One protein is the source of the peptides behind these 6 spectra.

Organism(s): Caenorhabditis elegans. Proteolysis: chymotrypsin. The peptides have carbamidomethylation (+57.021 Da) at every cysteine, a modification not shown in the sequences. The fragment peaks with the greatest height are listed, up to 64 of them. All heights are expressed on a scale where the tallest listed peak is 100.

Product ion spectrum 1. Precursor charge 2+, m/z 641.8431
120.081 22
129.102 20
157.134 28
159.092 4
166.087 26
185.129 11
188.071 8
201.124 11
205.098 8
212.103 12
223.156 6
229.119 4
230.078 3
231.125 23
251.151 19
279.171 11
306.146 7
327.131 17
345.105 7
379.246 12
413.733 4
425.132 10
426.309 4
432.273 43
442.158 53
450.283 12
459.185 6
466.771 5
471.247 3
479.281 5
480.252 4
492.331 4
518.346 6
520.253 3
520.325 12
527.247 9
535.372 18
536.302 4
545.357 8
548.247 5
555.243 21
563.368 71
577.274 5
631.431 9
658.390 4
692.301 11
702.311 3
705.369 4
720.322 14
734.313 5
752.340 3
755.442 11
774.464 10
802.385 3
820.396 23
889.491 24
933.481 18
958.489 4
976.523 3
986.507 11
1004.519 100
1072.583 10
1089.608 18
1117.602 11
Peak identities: 166.087: y1, 279.171: y2, 720.322: y6, 185.129: b2, 450.283: b4, 563.368: b5, 774.464: b7, 889.491: b8, 1004.519: b9, 1117.602: b10, 702.311: y6-H2O, 432.273: b4-H2O, 545.357: b5-H2O, 986.507: b9-H2O, 157.134: a2, 535.372: a5, 976.523: a9, 1089.608: a10, 201.124: int DL-CO, 212.103: int PN, 223.156: int HL-CO, 229.119: int DL, 230.078: int ND, 251.151: int HL, 327.131: int PND, 345.105: int NDD, 379.246: int LKH, 442.158: int PNDD, 492.331: int LKHL, 555.243: int PNDDL, 120.081: imm(F)
Top hit: ALKHLPNDDLF
P(correct): 99%

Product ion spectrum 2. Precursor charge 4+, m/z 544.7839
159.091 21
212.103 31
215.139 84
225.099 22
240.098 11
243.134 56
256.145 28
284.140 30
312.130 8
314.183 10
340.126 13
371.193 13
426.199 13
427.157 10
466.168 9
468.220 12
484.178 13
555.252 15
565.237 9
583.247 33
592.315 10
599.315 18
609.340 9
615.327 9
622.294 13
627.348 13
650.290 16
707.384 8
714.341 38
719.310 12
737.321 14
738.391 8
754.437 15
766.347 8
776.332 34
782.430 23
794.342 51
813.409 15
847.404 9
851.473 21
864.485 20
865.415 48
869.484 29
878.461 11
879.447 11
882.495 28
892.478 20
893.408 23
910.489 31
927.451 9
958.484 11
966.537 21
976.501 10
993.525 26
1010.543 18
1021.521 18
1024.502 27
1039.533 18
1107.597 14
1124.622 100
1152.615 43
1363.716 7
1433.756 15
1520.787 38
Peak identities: 599.315: y6, 714.341: y7, 813.409: y8, 927.451: y9, 1024.502: y10, 243.134: b2, 371.193: b3, 627.348: b6, 869.484: b8, 966.537: b9, 1152.615: b10, 1363.716: b12, 958.484: y18-H2O 2+, 609.340: b6-H2O, 851.473: b8-H2O, 215.139: a2, 1124.622: a10, 312.130: int SHS, 314.183: int QGK, 340.126: int DSH, 426.199: int PNVD, 427.157: int DSHS, 650.290: int PNVDSH, 159.091: imm(W)
Top hit: LEQGKAKNPWPNVDSHSGVL
P(correct): 99%

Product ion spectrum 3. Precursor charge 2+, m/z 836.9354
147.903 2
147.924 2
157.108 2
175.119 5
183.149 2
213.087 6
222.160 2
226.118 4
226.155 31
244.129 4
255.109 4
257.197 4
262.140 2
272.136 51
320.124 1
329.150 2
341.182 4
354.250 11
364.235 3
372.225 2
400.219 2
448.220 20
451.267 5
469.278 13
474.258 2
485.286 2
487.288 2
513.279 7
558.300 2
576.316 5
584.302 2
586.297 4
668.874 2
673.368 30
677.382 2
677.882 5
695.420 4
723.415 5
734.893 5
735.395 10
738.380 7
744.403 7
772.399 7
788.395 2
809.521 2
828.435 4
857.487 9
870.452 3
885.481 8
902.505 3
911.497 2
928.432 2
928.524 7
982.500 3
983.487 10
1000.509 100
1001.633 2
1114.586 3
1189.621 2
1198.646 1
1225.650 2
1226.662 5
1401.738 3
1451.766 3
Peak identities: 320.124: y2, 448.220: y3, 576.316: y4, 673.368: y5, 788.395: y6, 1401.738: y13, 272.136: b2, 586.297: b6, 772.399: b8, 885.481: b9, 1000.509: b10, 1225.650: b12, 677.382: b13 2+, 734.893: b14 2+, 558.300: y4-H2O, 255.109: b2-NH3, 982.500: b10-H2O, 983.487: b10-NH3, 744.403: a8, 857.487: a9, 213.087: int DP, 226.155: int PK, 244.129: int KD, 257.197: int KK, 341.182: int DPK, 354.250: int PKK, 372.225: int KKD, 469.278: int DPKK
Top hit: RDGSAVSVIDPKKDW
P(correct): 99%

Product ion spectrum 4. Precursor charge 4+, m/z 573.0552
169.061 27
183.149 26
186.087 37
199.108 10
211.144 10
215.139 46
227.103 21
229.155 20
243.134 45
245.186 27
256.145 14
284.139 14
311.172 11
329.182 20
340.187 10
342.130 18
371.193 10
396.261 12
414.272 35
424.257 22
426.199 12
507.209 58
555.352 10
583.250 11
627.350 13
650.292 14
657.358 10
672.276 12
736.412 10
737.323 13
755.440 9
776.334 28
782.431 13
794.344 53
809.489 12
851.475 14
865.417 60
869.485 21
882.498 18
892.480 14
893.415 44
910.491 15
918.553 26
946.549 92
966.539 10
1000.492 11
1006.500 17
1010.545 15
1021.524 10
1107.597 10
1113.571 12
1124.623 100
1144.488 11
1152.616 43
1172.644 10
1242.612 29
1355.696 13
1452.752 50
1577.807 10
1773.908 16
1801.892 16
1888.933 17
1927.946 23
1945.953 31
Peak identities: 245.186: y2, 243.134: b2, 371.193: b3, 627.350: b6, 755.440: b7, 869.485: b8, 966.539: b9, 1152.616: b10, 1577.807: b14, 1801.892: b16, 1888.933: b17, 1945.953: b18, 851.475: b8-H2O, 1927.946: b18-H2O, 215.139: a2, 1124.623: a10, 1773.908: a16, 311.172: int PNV, 426.199: int PNVD, 650.292: int PNVDSH
Top hit: LEQGKAKNPWPNVDSHSGVLL
P(correct): 99%

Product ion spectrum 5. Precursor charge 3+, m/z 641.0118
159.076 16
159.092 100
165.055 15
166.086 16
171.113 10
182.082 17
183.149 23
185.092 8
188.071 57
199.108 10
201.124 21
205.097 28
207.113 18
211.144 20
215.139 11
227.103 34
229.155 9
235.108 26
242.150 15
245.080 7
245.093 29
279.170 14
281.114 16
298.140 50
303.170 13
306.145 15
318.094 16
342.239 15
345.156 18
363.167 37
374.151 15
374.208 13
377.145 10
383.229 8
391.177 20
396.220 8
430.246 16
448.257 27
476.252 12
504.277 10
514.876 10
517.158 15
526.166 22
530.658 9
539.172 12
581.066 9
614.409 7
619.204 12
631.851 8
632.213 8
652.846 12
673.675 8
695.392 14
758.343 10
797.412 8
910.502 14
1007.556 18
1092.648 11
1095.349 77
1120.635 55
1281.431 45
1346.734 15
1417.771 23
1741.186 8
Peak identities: 205.097: y1, 391.177: y2, 211.144: b2, 910.502: b9, 1007.556: b10, 504.277: b10 2+, 1120.635: b11, 1346.734: b13, 1417.771: b14, 183.149: a2, 1092.648: a11, 298.140: int PEA, 159.092: imm(W)
Top hit: LPKAKGGEEPLPEAIWW
P(correct): 99%

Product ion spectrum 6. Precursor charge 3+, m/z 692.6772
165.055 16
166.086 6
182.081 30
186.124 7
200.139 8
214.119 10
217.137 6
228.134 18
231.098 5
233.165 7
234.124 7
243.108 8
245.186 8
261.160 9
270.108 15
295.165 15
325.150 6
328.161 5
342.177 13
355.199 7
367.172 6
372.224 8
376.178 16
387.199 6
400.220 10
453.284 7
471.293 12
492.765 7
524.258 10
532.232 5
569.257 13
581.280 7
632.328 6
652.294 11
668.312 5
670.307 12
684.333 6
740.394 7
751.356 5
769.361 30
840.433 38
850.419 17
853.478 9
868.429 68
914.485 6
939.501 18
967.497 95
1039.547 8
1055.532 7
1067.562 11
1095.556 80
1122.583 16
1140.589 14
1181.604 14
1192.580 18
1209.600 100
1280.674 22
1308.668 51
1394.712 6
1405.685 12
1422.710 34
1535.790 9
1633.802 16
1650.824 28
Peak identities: 182.081: y1, 295.165: y2, 387.199: b3, 524.258: b4, 581.280: b5, 668.312: b6, 769.361: b7, 868.429: b8, 967.497: b9, 1095.556: b10, 1209.600: b11, 1308.668: b12, 1422.710: b13, 1535.790: b14, 1650.824: b15, 751.356: b7-H2O, 376.178: b7-H2O 2+, 850.419: b8-H2O, 1192.580: b11-NH3, 1405.685: b13-NH3, 1633.802: b15-NH3, 840.433: a8, 939.501: a9, 1067.562: a10, 1181.604: a11, 1280.674: a12, 1394.712: a13, 186.124: int NV-CO, 200.139: int VQ-CO, 214.119: int NV, 228.134: int VQ, 231.098: int TE, 243.108: int QN, 328.161: int NVN, 342.177: int VQN
Top hit: RTEHGSTVVQNVNIDMIY
P(correct): 99%

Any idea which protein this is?
Probable citrate synthase, mitochondrial (cts-1, P34575).

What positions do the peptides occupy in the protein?
RTEHGSTVVQNVNIDMIY (54-71), LPKAKGGEEPLPEAIWW (107-123), RDGSAVSVIDPKKDW (224-238), ALKHLPNDDLF (366-376), LEQGKAKNPWPNVDSHSGVL (391-410), LEQGKAKNPWPNVDSHSGVLL (391-411).

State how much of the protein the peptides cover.
They cover 82 of 468 residues (18%).